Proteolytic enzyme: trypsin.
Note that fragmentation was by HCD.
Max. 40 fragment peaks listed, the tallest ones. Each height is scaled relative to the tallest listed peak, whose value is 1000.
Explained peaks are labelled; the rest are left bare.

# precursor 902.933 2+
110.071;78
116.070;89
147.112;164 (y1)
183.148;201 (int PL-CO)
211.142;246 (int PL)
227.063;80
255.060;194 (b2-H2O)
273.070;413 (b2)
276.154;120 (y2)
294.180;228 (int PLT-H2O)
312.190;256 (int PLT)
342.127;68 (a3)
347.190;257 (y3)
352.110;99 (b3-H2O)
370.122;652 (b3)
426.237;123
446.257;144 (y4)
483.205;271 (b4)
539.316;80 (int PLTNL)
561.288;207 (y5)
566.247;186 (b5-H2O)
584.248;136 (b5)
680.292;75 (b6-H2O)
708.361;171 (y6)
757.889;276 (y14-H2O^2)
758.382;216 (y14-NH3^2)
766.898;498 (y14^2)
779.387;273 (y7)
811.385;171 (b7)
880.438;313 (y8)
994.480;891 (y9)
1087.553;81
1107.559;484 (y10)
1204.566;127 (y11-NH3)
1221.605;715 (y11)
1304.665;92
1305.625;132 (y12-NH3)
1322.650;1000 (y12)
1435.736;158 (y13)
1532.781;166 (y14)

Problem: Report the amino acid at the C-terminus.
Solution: Lysine (K).

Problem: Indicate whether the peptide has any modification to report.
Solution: Yes, modified as follows: acetylation on the N-terminus.

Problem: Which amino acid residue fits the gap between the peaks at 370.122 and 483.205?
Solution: Spacing 113.083 -> leucine or isoleucine (L/I), residue mass 113.084.

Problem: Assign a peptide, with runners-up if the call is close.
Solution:
1. [+42.0106]-DDPLTNLNTAFDVAEK (99%)

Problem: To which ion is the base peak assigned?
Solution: The m/z 1322.650 peak is y12, meaning the last 12 residues (TNLNTAFDVAEK), charge 1+.

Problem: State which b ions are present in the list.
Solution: b2, b3, b4, b5 and b7.